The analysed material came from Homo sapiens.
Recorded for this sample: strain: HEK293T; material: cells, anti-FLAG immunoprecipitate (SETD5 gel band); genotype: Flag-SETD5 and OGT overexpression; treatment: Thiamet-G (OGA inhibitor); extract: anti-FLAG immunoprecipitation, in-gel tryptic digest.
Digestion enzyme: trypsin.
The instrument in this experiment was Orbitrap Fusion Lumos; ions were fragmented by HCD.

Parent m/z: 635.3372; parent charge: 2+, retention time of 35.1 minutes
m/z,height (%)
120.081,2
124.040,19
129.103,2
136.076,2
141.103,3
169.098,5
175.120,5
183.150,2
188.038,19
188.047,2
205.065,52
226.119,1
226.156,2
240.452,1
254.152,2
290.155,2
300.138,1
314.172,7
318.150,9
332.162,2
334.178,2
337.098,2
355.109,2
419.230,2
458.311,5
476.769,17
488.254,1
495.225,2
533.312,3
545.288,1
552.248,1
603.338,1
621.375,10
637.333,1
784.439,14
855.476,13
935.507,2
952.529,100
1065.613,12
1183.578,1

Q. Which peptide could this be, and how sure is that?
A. GM(+15.99)LPAYYGILR
Estimated confidence: secure, 99%
Runners-up: none close

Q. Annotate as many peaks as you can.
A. imm. Y = 136.076 | int(PA-CO) = 141.103 | int(PA) = 169.098 | y1 = 175.120 | b2 = 205.065 | b3-CH4SO = 254.152 | a3 = 290.155 | b3-H2O = 300.138 | b3 = 318.150 | int(PAY) = 332.162 | int(YGI) = 334.178 | y4 = 458.311 | y8²⁺ = 476.769 | int(PAYY) = 495.225 | y9²⁺ = 533.312 | int(PAYYG) = 552.248 | parent-CH4SO²⁺ = 603.338 | y5 = 621.375 | y6 = 784.439 | y7 = 855.476 | y8-NH3 = 935.507 | y8 = 952.529 | y9 = 1065.613

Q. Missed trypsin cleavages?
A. None.

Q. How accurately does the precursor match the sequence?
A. Using the theoretical m/z of 635.3366, one obtains an error of +0.9 ppm.

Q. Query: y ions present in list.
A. y1, y4, y5, y6, y7, y8 and y9.

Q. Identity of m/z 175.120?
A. m/z 175.120 is labelled y1, which refers to the last residue (R), charge 1+.